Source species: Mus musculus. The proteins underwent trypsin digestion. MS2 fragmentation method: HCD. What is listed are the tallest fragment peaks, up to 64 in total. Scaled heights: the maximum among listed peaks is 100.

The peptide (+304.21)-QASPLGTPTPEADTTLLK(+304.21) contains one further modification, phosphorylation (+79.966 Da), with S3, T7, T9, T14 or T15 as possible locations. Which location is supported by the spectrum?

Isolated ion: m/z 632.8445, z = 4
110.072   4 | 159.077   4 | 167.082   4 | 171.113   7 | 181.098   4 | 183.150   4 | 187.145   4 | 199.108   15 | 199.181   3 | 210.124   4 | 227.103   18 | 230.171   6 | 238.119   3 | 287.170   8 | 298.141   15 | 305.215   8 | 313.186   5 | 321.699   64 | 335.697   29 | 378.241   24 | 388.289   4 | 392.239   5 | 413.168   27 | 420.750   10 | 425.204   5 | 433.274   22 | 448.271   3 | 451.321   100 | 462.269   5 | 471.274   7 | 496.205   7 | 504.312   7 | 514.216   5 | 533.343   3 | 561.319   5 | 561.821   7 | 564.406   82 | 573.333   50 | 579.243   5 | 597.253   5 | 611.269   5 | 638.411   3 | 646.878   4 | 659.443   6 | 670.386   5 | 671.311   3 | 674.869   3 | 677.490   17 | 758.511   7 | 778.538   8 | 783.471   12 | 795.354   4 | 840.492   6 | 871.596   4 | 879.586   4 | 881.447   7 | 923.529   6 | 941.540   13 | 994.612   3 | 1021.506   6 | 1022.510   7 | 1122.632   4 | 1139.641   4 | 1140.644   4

S3 is the site: (+304.21)-QAS(+79.97)PLGTPTPEADTTLLK(+304.21). Evidence: b3 at 671.311 and b5 at 881.447. Fits S3. Does not fit T7. The site that agrees with b3 at 671.311 and b5 at 881.447 is S3 and not T9. Judged by y5 at 879.586, b5 at 881.447 and y6 at 994.612, the fit is to S3 and not to T14.

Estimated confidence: confident
Peak annotations: 159.077 int GT, 171.113 int LG, 181.098 int TP-H2O, 199.108 int TP, 227.103 int PE, 298.141 int PEA, 305.215 intact tag, 413.168 int PEAD, 425.204 int PTPE, 433.274 b1, 451.321 y1, 504.312 b2, 514.216 int PEADT, 564.406 y2, 573.333 b3-H3PO4, 611.269 int PTPEAD, 670.386 b4-H3PO4, 671.311 b3, 677.490 y3, 778.538 y4, 783.471 b5-H3PO4, 840.492 b6-H3PO4, 879.586 y5, 881.447 b5, 941.540 b7-H3PO4, 994.612 y6, 1021.506 b7-H2O, 1022.510 b7-H2O isotope, 1139.641 b9-H3PO4, 1140.644 b9-H3PO4 isotope